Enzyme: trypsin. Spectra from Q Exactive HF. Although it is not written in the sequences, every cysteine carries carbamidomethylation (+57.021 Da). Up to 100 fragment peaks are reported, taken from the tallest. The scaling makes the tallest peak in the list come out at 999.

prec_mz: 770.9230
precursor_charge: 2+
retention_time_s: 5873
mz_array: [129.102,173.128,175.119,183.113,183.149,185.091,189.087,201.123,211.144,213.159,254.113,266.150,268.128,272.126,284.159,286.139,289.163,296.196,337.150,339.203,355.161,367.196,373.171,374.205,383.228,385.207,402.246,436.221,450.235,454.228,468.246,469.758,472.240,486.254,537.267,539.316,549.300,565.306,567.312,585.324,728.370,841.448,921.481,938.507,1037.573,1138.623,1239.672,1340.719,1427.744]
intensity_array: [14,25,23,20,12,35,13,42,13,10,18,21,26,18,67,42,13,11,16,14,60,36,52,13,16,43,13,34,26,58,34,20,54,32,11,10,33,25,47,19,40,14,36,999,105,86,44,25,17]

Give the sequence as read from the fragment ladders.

The precursor ion at m/z 770.9230 carries charge 2+, so its neutral mass is 1539.831 Da.

y series, read from the C-terminus, beginning at water plus a proton (19.018):
y1 175.119: +156.101 = R
y2 289.163: +114.044 = N
y3 402.246: +113.083 = L/I
y4 565.306: +163.060 = Y
y5 728.370: +163.064 = Y
y6 841.448: +113.078 = L/I
y7 938.507: +97.059 = P
y8 1037.573: +99.066 = V
y9 1138.623: +101.050 = T
y10 1239.672: +101.049 = T
y11 1340.719: +101.047 = T
y12 1427.744: +87.025 = S
Step from the last y ion to MH+: 113.09 = L/I

Record: peptide ISTTTVPIYYLNR, matched; mass 1539.830 Da, calculated. The steps do not tell L from I, so the letters chosen there are not shown by the ladders.

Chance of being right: 99%
Peak assignments:
ion	m/z
a2	173.13
y1	175.12
b2-H2O	183.11
PI-CO internal	183.15
ST internal	189.09
b2	201.12
PI internal	211.14
b3-H2O	284.16
y2	289.16
PIY internal	374.21
b4-H2O	385.21
y3	402.25
y7 2+	469.76
b5-H2O	486.25
PIYY internal	537.27
y4	565.31
b6-H2O	585.32
y5	728.37
y6	841.45
y7-NH3	921.48
y7	938.51
y8	1037.57
y9	1138.62
y10	1239.67
y11	1340.72
y12	1427.74